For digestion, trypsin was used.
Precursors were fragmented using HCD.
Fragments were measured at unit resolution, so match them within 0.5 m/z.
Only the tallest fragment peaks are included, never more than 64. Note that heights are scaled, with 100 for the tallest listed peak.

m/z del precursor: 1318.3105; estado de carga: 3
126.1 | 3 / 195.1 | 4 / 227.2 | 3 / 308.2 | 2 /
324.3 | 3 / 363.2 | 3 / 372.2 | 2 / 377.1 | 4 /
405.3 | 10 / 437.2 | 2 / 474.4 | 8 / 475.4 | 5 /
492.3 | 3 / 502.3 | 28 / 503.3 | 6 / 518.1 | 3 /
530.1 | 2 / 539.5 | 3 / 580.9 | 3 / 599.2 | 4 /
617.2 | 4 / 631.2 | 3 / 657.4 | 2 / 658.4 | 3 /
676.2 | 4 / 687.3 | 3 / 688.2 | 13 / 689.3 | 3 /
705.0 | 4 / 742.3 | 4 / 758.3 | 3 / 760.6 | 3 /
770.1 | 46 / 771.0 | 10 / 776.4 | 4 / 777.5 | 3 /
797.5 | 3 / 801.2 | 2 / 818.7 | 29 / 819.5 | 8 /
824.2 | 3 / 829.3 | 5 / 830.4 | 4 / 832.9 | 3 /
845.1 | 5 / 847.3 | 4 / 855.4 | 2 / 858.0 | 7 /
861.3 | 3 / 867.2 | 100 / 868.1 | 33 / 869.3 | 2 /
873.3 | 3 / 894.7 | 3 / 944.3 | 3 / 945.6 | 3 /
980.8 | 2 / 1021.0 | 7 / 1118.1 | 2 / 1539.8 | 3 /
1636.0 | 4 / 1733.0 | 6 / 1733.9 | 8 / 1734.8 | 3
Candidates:
* SMTNEAAAASAAAAAATEEPPPPLPPPPEPISTEPVETSR - strong
Modifications: none | Chemical formula: C170H270N44O62S | Explained intensity: 47% | Cleavages seen: 7 of 39 | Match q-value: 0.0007 | Measured neutral mass: 3951.910 Da | Residues the ladder does not order: S1-A8, S10-L24, P27-V36, T38-R40
Matched peaks:
126.1 | 3 [unassigned] / 195.1 | 4 [unassigned] / 227.2 | 3 [unassigned] / 308.2 | 2 [unassigned] /
324.3 | 3 [unassigned] / 363.2 | 3 [y3] / 372.2 | 2 [unassigned] / 377.1 | 4 [unassigned] /
405.3 | 10 [unassigned] / 437.2 | 2 [unassigned] / 474.4 | 8 [y4-H2O] / 475.4 | 5 [unassigned] /
492.3 | 3 [y4] / 502.3 | 28 [unassigned] / 503.3 | 6 [unassigned] / 518.1 | 3 [unassigned] /
530.1 | 2 [unassigned] / 539.5 | 3 [unassigned] / 580.9 | 3 [unassigned] / 599.2 | 4 [unassigned] /
617.2 | 4 [unassigned] / 631.2 | 3 [unassigned] / 657.4 | 2 [unassigned] / 658.4 | 3 [unassigned] /
676.2 | 4 [unassigned] / 687.3 | 3 [b7-H2O] / 688.2 | 13 [y6 or b7-NH3] / 689.3 | 3 [unassigned] /
705.0 | 4 [unassigned] / 742.3 | 4 [unassigned] / 758.3 | 3 [unassigned] / 760.6 | 3 [unassigned] /
770.1 | 46 [y14^2] / 771.0 | 10 [unassigned] / 776.4 | 4 [b8] / 777.5 | 3 [unassigned] /
797.5 | 3 [unassigned] / 801.2 | 2 [unassigned] / 818.7 | 29 [y15^2] / 819.5 | 8 [unassigned] /
824.2 | 3 [unassigned] / 829.3 | 5 [unassigned] / 830.4 | 4 [unassigned] / 832.9 | 3 [unassigned] /
845.1 | 5 [unassigned] / 847.3 | 4 [b9] / 855.4 | 2 [unassigned] / 858.0 | 7 [unassigned] /
861.3 | 3 [unassigned] / 867.2 | 100 [y16^2] / 868.1 | 33 [unassigned] / 869.3 | 2 [unassigned] /
873.3 | 3 [unassigned] / 894.7 | 3 [unassigned] / 944.3 | 3 [unassigned] / 945.6 | 3 [unassigned] /
980.8 | 2 [unassigned] / 1021.0 | 7 [unassigned] / 1118.1 | 2 [unassigned] / 1539.8 | 3 [unassigned] /
1636.0 | 4 [y15] / 1733.0 | 6 [y16] / 1733.9 | 8 [unassigned] / 1734.8 | 3 [unassigned]